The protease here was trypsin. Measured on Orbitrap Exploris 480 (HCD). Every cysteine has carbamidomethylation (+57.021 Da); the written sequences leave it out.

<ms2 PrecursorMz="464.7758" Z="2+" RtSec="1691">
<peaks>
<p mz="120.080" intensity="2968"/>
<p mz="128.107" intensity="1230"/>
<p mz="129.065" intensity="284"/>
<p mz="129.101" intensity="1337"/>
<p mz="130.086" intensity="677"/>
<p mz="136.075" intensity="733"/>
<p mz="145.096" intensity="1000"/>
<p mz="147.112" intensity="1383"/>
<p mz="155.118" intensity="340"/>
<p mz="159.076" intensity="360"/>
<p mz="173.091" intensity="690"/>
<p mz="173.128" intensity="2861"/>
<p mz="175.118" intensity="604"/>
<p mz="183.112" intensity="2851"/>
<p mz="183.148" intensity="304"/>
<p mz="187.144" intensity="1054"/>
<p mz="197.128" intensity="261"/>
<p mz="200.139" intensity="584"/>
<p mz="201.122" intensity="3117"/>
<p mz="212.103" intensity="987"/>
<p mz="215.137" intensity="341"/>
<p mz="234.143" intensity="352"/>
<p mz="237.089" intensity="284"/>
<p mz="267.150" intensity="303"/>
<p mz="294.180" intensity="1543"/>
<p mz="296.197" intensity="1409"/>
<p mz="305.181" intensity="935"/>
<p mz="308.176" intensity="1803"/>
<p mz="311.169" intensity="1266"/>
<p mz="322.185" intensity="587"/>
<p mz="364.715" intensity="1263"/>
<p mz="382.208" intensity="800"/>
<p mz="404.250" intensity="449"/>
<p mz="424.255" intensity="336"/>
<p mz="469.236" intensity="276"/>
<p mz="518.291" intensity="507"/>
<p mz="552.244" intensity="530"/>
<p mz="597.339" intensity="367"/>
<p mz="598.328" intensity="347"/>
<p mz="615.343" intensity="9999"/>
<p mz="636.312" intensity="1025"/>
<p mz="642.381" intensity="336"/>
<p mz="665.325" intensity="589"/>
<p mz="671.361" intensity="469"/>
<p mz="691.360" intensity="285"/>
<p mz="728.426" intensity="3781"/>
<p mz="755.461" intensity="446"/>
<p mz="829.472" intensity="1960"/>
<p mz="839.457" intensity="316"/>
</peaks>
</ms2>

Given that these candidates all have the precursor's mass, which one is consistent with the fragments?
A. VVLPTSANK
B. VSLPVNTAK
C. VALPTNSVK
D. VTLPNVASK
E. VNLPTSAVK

Which one? D, VTLPNVASK.

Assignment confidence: confident
Fragment assignments: 129.101 (y1-H2O); 130.086 (y1-NH3); 147.112 (y1); 159.076 (internal AS); 173.128 (a2); 183.112 (b2-H2O); 187.144 (internal TL-CO); 197.128 (internal TL-H2O); 201.122 (b2); 212.103 (internal PN); 215.137 (internal TL); 234.143 (y2); 296.197 (b3-H2O); 305.181 (y3); 308.176 (y6++); 311.169 (internal PNV); 364.715 (y7++); 382.208 (internal PNVA); 404.250 (y4); 424.255 (internal LPNV); 469.236 (internal PNVAS); 518.291 (y5); 615.343 (y6); 728.426 (y7); 829.472 (y8)